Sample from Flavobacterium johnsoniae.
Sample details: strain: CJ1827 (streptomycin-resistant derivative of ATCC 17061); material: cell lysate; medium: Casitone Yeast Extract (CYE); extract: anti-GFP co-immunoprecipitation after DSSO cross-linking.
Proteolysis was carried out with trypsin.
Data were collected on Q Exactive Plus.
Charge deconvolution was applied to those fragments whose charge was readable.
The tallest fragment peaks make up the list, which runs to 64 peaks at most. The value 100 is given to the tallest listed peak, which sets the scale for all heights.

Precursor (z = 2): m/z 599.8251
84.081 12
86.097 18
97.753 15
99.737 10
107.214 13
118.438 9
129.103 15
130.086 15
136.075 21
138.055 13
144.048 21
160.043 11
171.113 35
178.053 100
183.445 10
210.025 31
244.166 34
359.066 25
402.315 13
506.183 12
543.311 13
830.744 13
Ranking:
  VASNNGIEVAPK - 0.90
Mods: none
Molecular formula: C51H87N15O18
Calculated mass: 1197.6354 Da
Bonds covered: 3 of 11
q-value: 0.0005
From protein: Quinol:cytochrome c oxidoreductase pentaheme cytochrome subunit (SAMN05444388_101281, A0A1M6RBX4)
Location: 196-207
Marked peaks:
84.081 12 immonium K-NH3
86.097 18 immonium L/I
97.753 15 ?
99.737 10 ?
107.214 13 ?
118.438 9 ?
129.103 15 y1-H2O
130.086 15 y1-NH3
136.075 21 ?
138.055 13 ?
144.048 21 ?
160.043 11 ?
171.113 35 b2
178.053 100 ?
183.445 10 ?
210.025 31 ?
244.166 34 y2
359.066 25 ?
402.315 13 ?
506.183 12 ?
543.311 13 y5
830.744 13 ?